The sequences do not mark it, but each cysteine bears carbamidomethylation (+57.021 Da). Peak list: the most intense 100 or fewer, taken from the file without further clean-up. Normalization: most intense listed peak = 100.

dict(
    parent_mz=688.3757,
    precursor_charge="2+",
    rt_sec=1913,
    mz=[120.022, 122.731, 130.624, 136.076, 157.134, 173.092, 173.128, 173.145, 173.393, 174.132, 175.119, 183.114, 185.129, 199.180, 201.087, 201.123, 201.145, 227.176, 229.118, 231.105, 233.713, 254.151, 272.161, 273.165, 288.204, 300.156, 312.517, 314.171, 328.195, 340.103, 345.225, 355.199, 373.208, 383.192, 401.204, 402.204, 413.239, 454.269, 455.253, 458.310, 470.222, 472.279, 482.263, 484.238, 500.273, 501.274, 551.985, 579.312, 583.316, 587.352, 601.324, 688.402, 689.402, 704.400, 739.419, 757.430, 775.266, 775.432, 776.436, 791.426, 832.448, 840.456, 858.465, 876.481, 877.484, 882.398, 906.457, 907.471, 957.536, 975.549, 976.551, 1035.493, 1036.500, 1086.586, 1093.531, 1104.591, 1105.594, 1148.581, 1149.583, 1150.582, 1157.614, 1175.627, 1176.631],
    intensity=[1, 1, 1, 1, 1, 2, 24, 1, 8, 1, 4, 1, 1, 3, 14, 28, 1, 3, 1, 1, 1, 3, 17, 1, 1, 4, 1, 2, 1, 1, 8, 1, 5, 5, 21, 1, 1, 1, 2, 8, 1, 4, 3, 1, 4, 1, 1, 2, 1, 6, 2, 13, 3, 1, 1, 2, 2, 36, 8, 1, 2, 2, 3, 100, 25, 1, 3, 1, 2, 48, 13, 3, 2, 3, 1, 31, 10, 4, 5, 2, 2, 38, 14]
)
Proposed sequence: SLAEVTSTEIGLR, confident
Formula: C58H102N16O22 | Precursor mass error: +1.0 ppm | Share of listed intensity explained: 86% | Backbone bonds with an ion: 10 of 12 | Neutral mass: 1374.737 Da
What each peak is: 175.119 [y1]; 288.204 [y2]; 345.225 [y3]; 458.310 [y4]; 587.352 [y5]; 775.432 [y7]; 876.481 [y8]; 975.549 [y9]; 1104.591 [y10]; 1175.627 [y11]; 201.123 [b2]; 272.161 [b3]; 401.204 [b4]; 500.273 [b5]; 601.324 [b6]; 328.195 [y3-NH3]; 858.465 [y8-H2O]; 957.536 [y9-H2O]; 1086.586 [y10-H2O]; 1157.614 [y11-H2O]; 579.312 [y11-H2O 2+]; 183.114 [b2-H2O]; 254.151 [b3-H2O]; 383.192 [b4-H2O]; 482.263 [b5-H2O]; 173.128 [a2]; 373.208 [a4]; 472.279 [a5]; 157.134 [internal LA-CO]; 173.092 [internal AE-CO]; 185.129 [internal LA]; 201.087 [internal AE]; 229.118 [internal EV]; 300.156 [internal AEV]; 314.171 [internal LAE]; 413.239 [internal LAEV]; 174.132 [a2 iso1]; 273.165 [b3 iso1]; 402.204 [b4 iso1]; 501.274 [b5 iso1]; 776.436 [y7 iso1]; 877.484 [y8 iso1]; 976.551 [y9 iso1]; 1105.594 [y10 iso1]; 1176.631 [y11 iso1]

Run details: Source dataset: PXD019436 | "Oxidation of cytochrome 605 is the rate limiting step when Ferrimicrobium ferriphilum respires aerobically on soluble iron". The sample originates from Ferrimicrobium acidiphilum DSM 19497. Sample conditions: run type: fraction series; strain: DSM 19497; material: cells; fraction: basic reverse phase fraction 08. Enzyme: trypsin. Run on Orbitrap Fusion, fragmented with HCD.